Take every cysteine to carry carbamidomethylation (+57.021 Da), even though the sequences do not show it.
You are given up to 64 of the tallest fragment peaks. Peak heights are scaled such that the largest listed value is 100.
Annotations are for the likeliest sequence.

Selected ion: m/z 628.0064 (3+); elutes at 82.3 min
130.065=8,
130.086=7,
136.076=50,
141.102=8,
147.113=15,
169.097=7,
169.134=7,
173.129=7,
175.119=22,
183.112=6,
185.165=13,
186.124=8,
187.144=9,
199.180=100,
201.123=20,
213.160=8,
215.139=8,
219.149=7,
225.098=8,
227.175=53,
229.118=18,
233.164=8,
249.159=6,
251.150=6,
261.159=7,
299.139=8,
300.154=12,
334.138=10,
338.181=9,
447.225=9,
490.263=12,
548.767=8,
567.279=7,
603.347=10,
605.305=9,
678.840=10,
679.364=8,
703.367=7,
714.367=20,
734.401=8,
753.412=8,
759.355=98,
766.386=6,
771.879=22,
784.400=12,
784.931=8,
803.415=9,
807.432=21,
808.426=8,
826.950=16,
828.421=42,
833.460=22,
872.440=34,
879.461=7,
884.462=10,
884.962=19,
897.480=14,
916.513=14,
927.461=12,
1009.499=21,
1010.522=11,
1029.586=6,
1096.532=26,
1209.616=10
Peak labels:
  175.119 y1
  759.355 y6
  872.440 y7
  1009.499 y8
  1096.532 y9
  548.767 y9^2
  1209.616 y10
  605.305 y10^2
  678.840 y11^2
  714.367 y12^2
  771.879 y13^2
  828.421 y14^2
  884.962 y15^2
  227.175 b2
  199.180 a2
  173.129 internal-LS-28
  183.112 internal-LS-18
  201.123 internal-LS
  225.098 internal-SH
  229.118 internal-LD
  233.164 internal-FL-28
  251.150 internal-HL
  261.159 internal-FL
  300.154 internal-LDA
  334.138 internal-DAF
  338.181 internal-LSH
  447.225 internal-LDAF
Peptide candidates: {"ILLDAFLSHLPNCVNR": "99%"}
PTMs: only the fixed ones; Molecular formula: C84H136N24O23S; Mass error: +2.3 ppm; Bonds covered: 11 of 15; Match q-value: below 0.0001; Protein match: Regulator of nonsense transcripts 2 (A0A7M7IN03); Species: Nasonia vitripennis

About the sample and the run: The analysed material came from Nasonia vitripennis. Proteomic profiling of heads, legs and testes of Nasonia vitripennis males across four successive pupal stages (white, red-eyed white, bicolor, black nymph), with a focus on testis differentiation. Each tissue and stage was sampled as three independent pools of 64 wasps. The digesting enzyme was trypsin. Source instrument: Q Exactive HF.